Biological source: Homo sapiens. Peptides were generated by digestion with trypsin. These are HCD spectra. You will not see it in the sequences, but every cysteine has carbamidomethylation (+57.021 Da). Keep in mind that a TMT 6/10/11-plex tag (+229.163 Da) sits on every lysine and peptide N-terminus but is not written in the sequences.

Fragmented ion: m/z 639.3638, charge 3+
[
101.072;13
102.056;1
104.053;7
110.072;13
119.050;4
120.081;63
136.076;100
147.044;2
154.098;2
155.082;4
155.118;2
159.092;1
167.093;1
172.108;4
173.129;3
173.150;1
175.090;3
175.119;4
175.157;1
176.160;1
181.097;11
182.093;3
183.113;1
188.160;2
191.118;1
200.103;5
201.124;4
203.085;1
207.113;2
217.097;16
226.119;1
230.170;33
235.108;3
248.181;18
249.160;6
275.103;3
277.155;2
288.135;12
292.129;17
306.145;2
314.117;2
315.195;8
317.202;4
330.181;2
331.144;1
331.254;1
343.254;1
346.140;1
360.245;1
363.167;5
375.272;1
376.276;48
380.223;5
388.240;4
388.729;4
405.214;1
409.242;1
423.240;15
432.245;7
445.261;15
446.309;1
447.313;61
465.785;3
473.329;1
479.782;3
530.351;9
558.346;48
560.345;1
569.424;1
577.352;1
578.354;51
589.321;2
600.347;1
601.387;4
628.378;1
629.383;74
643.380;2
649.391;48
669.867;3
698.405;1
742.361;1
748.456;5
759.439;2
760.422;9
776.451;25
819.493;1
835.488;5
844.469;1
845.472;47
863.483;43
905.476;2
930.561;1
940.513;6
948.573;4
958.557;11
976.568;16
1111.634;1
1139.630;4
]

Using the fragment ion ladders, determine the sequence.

The precursor at m/z 639.3638, charge 3+, has a neutral mass of 1915.070 Da.

Series: y; read from: C-terminus; start: water plus a proton (19.018):
y1 376.276: +357.258 = K(+229.16)
y2 447.313: +71.037 = A
y3 578.354: +131.041 = M
y4 649.391: +71.037 = A
y6 940.513: +291.122 = a gap consistent with Q + Y
Gap from the last y ion to MH+: 975.56 = an open gap

b ions: N-terminus first, starting mass one proton (1.007):
b1 317.202: +316.195 = S with the terminal +229.16
b2 388.240: +71.038 = A
b3 445.261: +57.021 = G
b4 558.346: +113.085 = L/I
b5 629.383: +71.037 = A
b6 776.451: +147.068 = F
b7 863.483: +87.032 = S
b8 976.568: +113.085 = L/I
b9 1139.630: +163.062 = Y

Joining the ladders at b 1139.630 and y 649.391: 128.06 = Q

Sequence matched: SAGLAFSLYQAMAK (theoretical mass 1915.064 Da). The ladders do not distinguish L from I.

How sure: very high, 99%
Interpreted peaks: 376.276 (y1), 447.313 (y2), 578.354 (y3), 649.391 (y4), 940.513 (y6), 317.202 (b1), 388.240 (b2), 445.261 (b3), 558.346 (b4), 629.383 (b5), 776.451 (b6), 863.483 (b7), 976.568 (b8), 1139.630 (b9), 560.345 (y3-H2O), 760.422 (y5-NH3), 845.472 (b7-H2O), 958.557 (b8-H2O), 360.245 (a2), 530.351 (a4), 601.387 (a5), 748.456 (a6), 835.488 (a7), 948.573 (a8), 1111.634 (a9), 172.108 (internal-QA-CO), 173.129 (internal-SL-CO), 175.090 (internal-AM-CO), 183.113 (internal-SL-H2O), 200.103 (internal-QA), 201.124 (internal-SL), 203.085 (internal-AM), 207.113 (internal-FS-CO), 217.097 (internal-FS-H2O), 235.108 (internal-FS), 249.160 (internal-LY-CO), 277.155 (internal-LY), 288.135 (internal-AFS-H2O), 292.129 (internal-YQ), 306.145 (internal-AFS), 331.144 (internal-QAM), 363.167 (internal-YQA), 405.214 (internal-LYQ), 101.072 (imm(Q)), 104.053 (imm(M)), 120.081 (imm(F)), 136.076 (imm(Y)), 230.170 (tag ion)